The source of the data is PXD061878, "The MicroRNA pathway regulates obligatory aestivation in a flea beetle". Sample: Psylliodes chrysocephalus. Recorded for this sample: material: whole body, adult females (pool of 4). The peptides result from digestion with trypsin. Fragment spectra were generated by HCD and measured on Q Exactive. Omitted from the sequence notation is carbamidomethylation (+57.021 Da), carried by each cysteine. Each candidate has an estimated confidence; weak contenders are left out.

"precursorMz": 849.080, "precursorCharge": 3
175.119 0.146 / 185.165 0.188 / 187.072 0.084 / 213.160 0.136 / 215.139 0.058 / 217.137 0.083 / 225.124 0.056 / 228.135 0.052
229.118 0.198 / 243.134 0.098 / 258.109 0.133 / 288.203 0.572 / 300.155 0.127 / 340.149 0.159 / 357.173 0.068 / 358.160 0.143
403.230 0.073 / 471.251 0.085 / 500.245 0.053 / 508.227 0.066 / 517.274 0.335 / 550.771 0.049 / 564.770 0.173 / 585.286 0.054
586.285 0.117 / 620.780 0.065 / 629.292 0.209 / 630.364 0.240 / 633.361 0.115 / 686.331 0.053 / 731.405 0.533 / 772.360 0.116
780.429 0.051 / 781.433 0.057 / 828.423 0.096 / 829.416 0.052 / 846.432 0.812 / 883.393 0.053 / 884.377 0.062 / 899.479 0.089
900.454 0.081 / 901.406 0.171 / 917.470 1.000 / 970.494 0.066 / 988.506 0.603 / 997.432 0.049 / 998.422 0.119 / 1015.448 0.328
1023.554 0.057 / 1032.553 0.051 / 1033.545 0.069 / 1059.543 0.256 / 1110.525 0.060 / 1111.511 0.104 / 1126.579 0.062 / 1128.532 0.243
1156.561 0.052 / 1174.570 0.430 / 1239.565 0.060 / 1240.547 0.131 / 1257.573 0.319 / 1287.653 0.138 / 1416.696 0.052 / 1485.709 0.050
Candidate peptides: {"LVGSNDWENLEIDAAADTINDLR picked at isotope +1": "very likely, 90%"}
Calculated monoisotopic mass: 2543.2140 Da | Precursor neutral mass: 2544.218 Da (M+1 peak) | Residues whose order the peaks leave open: L1-V2, G3-N5, T18-I19
Interpreted peaks: 175.12 -> y1+, 185.17 -> a2+, 187.07 -> internal-DA, 213.16 -> b2+, 215.14 -> internal-TI, 225.12 -> internal-LE-H2O, 228.14 -> internal-NL, 229.12 -> internal-ID, 243.13 -> internal-LE, 258.11 -> internal-DAA, 288.20 -> y2+, 300.16 -> internal-IDA, 340.15 -> internal-EID-H2O, 358.16 -> internal-EID, 403.23 -> y3+, 471.25 -> b5+, 500.25 -> y4-NH3+, 517.27 -> y4+, 586.29 -> b6+, 731.41 -> y6+, 772.36 -> b7+, 828.42 -> y7-H2O+, 846.43 -> y7+, 883.39 -> b8-H2O+, 884.38 -> b8-NH3+, 901.41 -> b8+, 917.47 -> y8+, 970.49 -> y9-H2O+, 988.51 -> y9+, 997.43 -> b9-H2O+, 998.42 -> b9-NH3+, 1015.45 -> b9+, 1059.54 -> y10+, 1110.53 -> b10-H2O+, 1111.51 -> b10-NH3+, 1128.53 -> b10+, 1156.56 -> y11-H2O+, 1174.57 -> y11+, 1239.57 -> b11-H2O+, 1240.55 -> b11-NH3+, 1257.57 -> b11+, 1287.65 -> y12+, 1416.70 -> y13+